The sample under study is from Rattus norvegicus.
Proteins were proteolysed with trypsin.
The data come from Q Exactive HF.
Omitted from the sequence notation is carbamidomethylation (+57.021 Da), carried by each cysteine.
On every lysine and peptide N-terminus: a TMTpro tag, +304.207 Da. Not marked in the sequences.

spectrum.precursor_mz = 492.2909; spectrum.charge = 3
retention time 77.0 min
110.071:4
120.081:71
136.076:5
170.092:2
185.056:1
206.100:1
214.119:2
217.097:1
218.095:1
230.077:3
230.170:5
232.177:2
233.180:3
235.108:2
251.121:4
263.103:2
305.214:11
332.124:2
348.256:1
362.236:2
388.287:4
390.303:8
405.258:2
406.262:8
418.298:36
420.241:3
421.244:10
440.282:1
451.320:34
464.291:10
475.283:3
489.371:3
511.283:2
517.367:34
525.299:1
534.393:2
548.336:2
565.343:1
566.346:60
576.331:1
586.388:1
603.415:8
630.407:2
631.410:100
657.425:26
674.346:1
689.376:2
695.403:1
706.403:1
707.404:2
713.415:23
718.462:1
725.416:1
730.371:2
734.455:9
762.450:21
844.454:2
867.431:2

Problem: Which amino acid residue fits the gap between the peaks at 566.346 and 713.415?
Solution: Observed difference: 147.069. Matching residue: phenylalanine (F). Residue mass: 147.068.

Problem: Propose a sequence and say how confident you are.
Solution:
1. LVNMFDK, very strong

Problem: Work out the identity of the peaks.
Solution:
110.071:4 ?
120.081:71 F immonium
136.076:5 ?
170.092:2 ?
185.056:1 ?
206.100:1 ?
214.119:2 internal VN
217.097:1 ?
218.095:1 ?
230.077:3 ?
230.170:5 ?
232.177:2 ?
233.180:3 ?
235.108:2 internal FD-CO
251.121:4 ?
263.103:2 internal FD
305.214:11 intact tag
332.124:2 ?
348.256:1 ?
362.236:2 ?
388.287:4 ?
390.303:8 a1
405.258:2 ?
406.262:8 ?
418.298:36 b1
420.241:3 ?
421.244:10 ?
440.282:1 ?
451.320:34 y1
464.291:10 ?
475.283:3 ?
489.371:3 a2
511.283:2 ?
517.367:34 b2
525.299:1 ?
534.393:2 ?
548.336:2 y2-H2O
565.343:1 ?
566.346:60 y2
576.331:1 ?
586.388:1 ?
603.415:8 a3
630.407:2 ?
631.410:100 b3
657.425:26 ?
674.346:1 ?
689.376:2 ?
695.403:1 y3-H2O
706.403:1 ?
707.404:2 ?
713.415:23 y3
718.462:1 ?
725.416:1 ?
730.371:2 ?
734.455:9 a4
762.450:21 b4
844.454:2 y4
867.431:2 ?

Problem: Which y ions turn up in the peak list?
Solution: y1, y2, y3 and y4.

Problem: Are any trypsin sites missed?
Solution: No missed cleavages.

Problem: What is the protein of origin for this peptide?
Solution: Chaperone Ric-8A (Ric8a, Q80ZG1), residues 482 to 488.